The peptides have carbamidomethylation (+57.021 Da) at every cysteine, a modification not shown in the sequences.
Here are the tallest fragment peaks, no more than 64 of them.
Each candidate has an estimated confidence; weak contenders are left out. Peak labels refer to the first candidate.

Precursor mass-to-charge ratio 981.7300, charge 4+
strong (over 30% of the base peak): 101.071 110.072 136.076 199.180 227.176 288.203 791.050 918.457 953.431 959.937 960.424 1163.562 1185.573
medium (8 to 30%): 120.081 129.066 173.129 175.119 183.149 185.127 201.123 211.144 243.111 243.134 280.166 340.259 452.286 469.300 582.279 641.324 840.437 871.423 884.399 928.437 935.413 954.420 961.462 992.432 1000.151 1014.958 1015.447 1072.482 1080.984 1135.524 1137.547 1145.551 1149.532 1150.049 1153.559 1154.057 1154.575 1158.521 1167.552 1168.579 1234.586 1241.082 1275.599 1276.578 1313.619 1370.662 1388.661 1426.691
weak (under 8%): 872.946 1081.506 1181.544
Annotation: {"y1 +R": 175.119, "y2 +L": 288.203, "y8": 992.432, "y17(2+)": 959.937, "y24(2+)": 1313.619, "b2 +LL": 227.176, "b3 +L": 340.259, "b4 +E": 469.300, "b8": 840.437, "b13": 1185.573, "b16 +LGA": 1426.691, "y18-18(2+)": 1014.958, "y18-17(2+)": 1015.447, "y22-17(2+)": 1241.082, "b12-17": 1081.506, "b13-18": 1167.552, "a2": 199.180, "int(QPLL)": 452.286, "imm Q": 101.071, "imm H": 110.072, "imm Y": 136.076}
Leading candidate: LLLEGQGESGGGSLGAQPLLQPSHYGQSGISM(ox)SHMDLR (uncertain, 60%); LLLEGQGESGGGSLGAQPLLQPSHYGQSGISMSHM(ox)DLR (outside chance, 30%)
Protein's organism: Homo sapiens
Neutral mass: 3922.891 Da

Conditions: Species of origin: Homo sapiens. Sample conditions: material: formalin-fixed paraffin-embedded tumor tissue; clinical group: diffuse large B-cell lymphoma; mixed: patient tumor and super-SILAC cell line standard; extract: tryptic peptides, strong anion exchange fractionation. Peptides were produced with trypsin as the protease. MS2 fragmentation method: HCD.